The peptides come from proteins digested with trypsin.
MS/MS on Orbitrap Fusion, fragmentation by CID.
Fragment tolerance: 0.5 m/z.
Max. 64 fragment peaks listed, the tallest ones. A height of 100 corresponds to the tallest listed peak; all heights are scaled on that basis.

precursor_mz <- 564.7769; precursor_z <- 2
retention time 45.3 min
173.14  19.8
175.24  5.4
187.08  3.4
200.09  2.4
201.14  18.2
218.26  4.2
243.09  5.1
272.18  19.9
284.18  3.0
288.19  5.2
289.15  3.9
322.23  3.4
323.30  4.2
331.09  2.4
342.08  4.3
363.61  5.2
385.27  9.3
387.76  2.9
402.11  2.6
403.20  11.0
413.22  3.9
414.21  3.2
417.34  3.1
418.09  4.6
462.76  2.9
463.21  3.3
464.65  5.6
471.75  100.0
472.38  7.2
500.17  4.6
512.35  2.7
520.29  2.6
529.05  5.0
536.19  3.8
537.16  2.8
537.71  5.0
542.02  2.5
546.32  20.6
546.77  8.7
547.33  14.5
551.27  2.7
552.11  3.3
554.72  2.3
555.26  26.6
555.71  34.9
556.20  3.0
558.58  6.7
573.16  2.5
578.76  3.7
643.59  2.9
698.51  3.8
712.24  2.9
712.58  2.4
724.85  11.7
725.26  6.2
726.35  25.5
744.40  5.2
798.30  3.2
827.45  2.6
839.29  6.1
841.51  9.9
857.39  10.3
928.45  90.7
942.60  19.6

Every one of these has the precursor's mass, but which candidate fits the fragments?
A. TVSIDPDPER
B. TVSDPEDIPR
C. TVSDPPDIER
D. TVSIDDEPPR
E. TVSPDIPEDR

Best fit: B

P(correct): 0.99
Fragment ions:
* 175.24 = y1
* 272.18 = y2
* 385.27 = y3
* 726.35 = y6
* 841.51 = y7
* 928.45 = y8
* 201.14 = b2
* 288.19 = b3
* 403.20 = b4
* 744.40 = b7
* 857.39 = b8
* 839.29 = b8-H2O
* 173.14 = a2
* 555.71 = p-H2O²⁺